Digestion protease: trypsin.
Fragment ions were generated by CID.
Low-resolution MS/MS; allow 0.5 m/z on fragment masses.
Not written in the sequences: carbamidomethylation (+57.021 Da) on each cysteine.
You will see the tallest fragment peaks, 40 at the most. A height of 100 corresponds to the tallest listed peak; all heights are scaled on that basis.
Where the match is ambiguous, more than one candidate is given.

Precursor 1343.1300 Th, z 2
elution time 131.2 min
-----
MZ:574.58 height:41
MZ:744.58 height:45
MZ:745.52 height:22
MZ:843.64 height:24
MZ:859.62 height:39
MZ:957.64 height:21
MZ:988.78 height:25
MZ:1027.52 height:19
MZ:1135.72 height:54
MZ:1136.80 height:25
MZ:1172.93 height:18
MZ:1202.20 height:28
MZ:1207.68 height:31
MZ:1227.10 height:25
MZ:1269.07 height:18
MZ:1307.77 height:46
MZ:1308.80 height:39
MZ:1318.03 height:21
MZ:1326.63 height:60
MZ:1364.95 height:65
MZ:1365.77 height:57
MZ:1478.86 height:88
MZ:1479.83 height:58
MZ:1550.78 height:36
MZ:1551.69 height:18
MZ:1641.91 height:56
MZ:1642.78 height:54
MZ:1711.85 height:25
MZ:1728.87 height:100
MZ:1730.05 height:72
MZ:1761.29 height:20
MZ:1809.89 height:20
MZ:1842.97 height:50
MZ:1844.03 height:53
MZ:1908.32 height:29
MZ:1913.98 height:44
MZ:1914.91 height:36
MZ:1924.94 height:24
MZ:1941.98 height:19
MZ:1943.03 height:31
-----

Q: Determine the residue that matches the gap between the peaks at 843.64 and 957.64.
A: The interval measures 114.00 and matches asparagine (N), residue mass 114.04.

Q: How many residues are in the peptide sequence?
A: Length: 25 residues.

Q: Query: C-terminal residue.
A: It is lysine (K).

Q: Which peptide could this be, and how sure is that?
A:
  GLLQDNMANSYNGGDFEDGLLNLSK (prob. 0.99)

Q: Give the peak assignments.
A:
574.58,y5
744.58,y7
745.52,y7 iso1
843.64,b8
859.62,y8
957.64,b9
988.78,y9
1027.52,b10-NH3
1135.72,y10
1136.80,y10 iso1
1207.68,b11
1307.77,y12
1308.80,y12 iso1
1364.95,y13
1365.77,y13 iso1
1478.86,y14
1479.83,y14 iso1
1550.78,b15
1551.69,b15 iso1
1641.91,y15
1642.78,y15 iso1
1711.85,y16-NH3
1728.87,y16
1730.05,y16 iso1
1809.89,b17-NH3
1842.97,y17
1844.03,y17 iso1
1913.98,y18
1914.91,y18 iso1
1924.94,b18-NH3
1941.98,b18